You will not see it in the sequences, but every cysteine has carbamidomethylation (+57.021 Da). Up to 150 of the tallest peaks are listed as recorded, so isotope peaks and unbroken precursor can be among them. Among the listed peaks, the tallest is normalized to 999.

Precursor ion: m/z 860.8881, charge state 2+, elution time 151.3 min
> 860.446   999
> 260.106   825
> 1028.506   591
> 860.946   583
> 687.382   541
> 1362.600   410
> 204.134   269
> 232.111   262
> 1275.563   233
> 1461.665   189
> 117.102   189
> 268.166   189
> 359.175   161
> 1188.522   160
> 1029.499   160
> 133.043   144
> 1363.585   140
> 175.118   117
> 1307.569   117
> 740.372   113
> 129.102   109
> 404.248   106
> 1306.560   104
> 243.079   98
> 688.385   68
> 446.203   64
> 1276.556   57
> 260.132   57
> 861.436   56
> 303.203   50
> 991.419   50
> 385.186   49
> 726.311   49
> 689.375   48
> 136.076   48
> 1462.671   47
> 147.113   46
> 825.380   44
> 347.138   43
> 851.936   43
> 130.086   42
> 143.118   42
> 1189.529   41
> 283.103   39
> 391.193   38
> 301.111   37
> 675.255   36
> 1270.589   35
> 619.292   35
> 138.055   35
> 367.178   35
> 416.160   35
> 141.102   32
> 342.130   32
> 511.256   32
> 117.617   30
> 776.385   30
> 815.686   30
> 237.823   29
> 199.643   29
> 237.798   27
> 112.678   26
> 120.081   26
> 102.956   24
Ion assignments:
y1-H2O 129.102
y1-NH3 130.086
Imm-C(cam) 133.043
y1 147.113
y2 204.134
a2 232.111
b2 260.106
y3 303.203
internal PED 342.130
internal CVS 347.138
b3 359.175
internal PWT-H2O 367.178
internal PWT 385.186
y4 404.248
b4 446.203
b6-H2O 675.255
y6 687.382
y6+i 688.385
internal PEDPWT 726.311
y9 1028.506
y10 1188.522
y10+i 1189.529
y11 1275.563
y11+i 1276.556
y12 1362.600
y13 1461.665
y13+i 1462.671
Interpretation: VCVSSCPEDPWTVGK
Certainty: 0.99
Formula: C73H113N19O25S2
Calculated monoisotopic mass: 1719.7596 Da
Mass error: +1.2 ppm
Share of listed intensity explained: 55%
Backbone bonds with an ion: 10 of 14
Source protein: Choline transporter-like protein 4 (SLC44A4, Q53GD3)
Species: Homo sapiens

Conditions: The analysed material came from Homo sapiens. Frag. method: HCD.